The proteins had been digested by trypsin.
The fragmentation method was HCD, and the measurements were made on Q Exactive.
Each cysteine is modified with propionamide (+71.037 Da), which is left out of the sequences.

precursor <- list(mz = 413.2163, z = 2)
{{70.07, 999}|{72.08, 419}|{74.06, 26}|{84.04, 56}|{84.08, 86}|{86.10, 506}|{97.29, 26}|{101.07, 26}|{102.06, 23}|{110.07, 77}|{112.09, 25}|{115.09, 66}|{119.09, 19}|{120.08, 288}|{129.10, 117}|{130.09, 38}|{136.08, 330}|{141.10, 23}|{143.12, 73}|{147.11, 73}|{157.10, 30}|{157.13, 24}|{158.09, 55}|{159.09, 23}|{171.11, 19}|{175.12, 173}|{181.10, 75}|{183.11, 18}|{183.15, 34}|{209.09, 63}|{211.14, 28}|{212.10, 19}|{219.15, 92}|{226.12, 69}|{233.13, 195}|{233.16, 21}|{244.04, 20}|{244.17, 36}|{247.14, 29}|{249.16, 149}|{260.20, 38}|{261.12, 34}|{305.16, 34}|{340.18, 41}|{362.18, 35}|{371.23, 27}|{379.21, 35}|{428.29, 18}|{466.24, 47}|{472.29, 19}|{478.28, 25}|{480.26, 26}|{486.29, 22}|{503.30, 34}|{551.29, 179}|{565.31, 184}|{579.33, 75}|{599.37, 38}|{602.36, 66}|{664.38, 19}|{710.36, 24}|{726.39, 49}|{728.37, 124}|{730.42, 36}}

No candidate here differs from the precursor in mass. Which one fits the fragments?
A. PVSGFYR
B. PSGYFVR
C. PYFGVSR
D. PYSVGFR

The answer is PYSVGFR, option D. b and y ion matches: 2 for A, 2 for B, 4 for C and 6 for D.

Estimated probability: 0.99
Ion assignments: y1 at 175.12, y3 at 379.21, y4 at 478.28, y5 at 565.31, y6 at 728.37, b2 at 261.12, y1-NH3 at 158.09, y2-NH3 at 305.16, y3-NH3 at 362.18, y6-H2O at 710.36, a2 at 233.13, internal VG-CO at 129.10, internal VG at 157.10, imm P at 70.07, imm V at 72.08, imm R-NH3 at 112.09, imm F at 120.08, imm Y at 136.08